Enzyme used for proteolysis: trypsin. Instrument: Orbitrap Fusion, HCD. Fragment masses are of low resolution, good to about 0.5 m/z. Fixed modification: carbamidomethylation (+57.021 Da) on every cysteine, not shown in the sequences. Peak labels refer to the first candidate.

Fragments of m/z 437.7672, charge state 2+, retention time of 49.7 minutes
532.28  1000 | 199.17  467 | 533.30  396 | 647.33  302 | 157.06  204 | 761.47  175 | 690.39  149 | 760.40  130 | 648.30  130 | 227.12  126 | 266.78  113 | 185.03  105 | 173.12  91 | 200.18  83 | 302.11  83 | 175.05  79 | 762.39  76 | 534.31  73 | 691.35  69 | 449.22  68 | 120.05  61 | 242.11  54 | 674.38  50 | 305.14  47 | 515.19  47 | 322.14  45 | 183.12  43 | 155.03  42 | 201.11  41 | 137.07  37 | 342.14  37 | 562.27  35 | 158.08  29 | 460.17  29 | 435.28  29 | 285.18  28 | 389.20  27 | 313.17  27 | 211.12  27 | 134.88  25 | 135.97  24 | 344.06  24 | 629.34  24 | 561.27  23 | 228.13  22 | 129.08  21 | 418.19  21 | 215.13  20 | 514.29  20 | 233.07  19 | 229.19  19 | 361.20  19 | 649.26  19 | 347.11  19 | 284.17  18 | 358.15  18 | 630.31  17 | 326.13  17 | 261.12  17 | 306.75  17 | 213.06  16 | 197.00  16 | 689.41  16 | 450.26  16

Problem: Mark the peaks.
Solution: 120.05 is imm. F, 137.07 is y1-H2O, 155.03 is y1, 157.06 is a2, 185.03 is b2, 242.11 is b3, 302.11 is y2, 313.17 is b4, 449.22 is y3, 450.26 is y3 iso1, 562.27 is y4, 690.39 is y6, 691.35 is y6 iso1, 761.47 is y7, 762.39 is y7 iso1

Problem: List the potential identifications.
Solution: LAGALFFK[Label:13C(6)15N(2)]
Estimated probability: 99%
Runners-up: none